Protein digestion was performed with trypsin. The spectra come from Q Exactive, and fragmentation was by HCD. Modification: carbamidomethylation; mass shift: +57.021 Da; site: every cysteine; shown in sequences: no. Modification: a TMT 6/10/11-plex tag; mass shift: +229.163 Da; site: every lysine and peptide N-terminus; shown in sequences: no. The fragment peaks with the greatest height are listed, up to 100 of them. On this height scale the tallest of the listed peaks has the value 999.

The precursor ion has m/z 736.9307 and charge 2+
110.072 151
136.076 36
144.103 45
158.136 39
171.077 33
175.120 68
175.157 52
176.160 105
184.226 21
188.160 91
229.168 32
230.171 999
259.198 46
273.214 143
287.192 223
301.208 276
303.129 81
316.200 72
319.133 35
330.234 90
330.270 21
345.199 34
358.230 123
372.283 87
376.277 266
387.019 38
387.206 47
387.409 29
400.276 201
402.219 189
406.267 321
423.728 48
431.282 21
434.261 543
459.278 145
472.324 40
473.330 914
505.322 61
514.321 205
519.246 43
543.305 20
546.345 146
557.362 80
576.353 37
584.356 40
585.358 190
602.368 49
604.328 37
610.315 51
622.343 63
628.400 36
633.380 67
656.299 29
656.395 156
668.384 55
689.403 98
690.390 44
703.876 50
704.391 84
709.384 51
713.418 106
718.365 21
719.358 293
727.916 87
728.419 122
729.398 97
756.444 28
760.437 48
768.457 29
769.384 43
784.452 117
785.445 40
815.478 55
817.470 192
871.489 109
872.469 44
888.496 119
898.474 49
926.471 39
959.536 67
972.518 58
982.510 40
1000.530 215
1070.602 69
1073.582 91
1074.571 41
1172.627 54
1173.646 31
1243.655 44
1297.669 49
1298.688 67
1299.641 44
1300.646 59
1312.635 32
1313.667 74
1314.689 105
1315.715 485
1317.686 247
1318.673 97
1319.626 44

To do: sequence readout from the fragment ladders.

Neutral mass 1471.847 Da (precursor m/z 736.9307, 2+).

Starting from water plus a proton (19.018), the y series reads from the C-terminus:
y1 376.277: +357.259 = K(+229.16)
y2 473.330: +97.053 = P
y3 602.368: +129.038 = E
y4 689.403: +87.035 = S
y5 760.437: +71.034 = A
y6 817.470: +57.033 = G
y7 888.496: +71.026 = A
y8 959.536: +71.040 = A
y9 1073.582: +114.046 = N
Delta (MH+ - last y): 399.27 = a gap that may be A + V, or G + L/I, after taking off the terminal +229.16 (this step gives no order)

Here is the b series, read from the N-terminus and starting from a proton (1.007):
b1 301.208: +300.201 = A with the terminal +229.16
b2 400.276: +99.068 = V
b3 514.321: +114.045 = N
b4 585.358: +71.037 = A
b5 656.395: +71.037 = A
b6 713.418: +57.023 = G
b7 784.452: +71.034 = A
b8 871.489: +87.037 = S
b9 1000.530: +129.041 = E
From: last b ion; to: whole peptide (MH+ - H2O); difference: 454.31 = a gap that may be K(+229.16) + P (this step gives no order)

Matched to AVNAAGASEPK, 1471.840 Da calc.

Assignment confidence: 99%
Peaks accounted for: 376.277 (y1+ +K) | 473.330 (y2+ +P) | 602.368 (y3+ +E) | 689.403 (y4+ +S) | 760.437 (y5+ +A) | 817.470 (y6+ +G) | 888.496 (y7+ +A) | 959.536 (y8+ +A) | 1073.582 (y9+ +N) | 301.208 (b1+ +A) | 400.276 (b2+ +V) | 514.321 (b3+ +N) | 585.358 (b4+ +A) | 656.395 (b5+ +A) | 713.418 (b6+ +G) | 784.452 (b7+ +A) | 871.489 (b8+ +S) | 1000.530 (b9+ +E) | 584.356 (y3-H2O+) | 982.510 (b9-H2O+) | 273.214 (a1+) | 372.283 (a2+) | 557.362 (a4+) | 628.400 (a5+) | 727.916 (parent-H2O++) | 728.419 (parent-NH3++) | 230.171 (tag ion)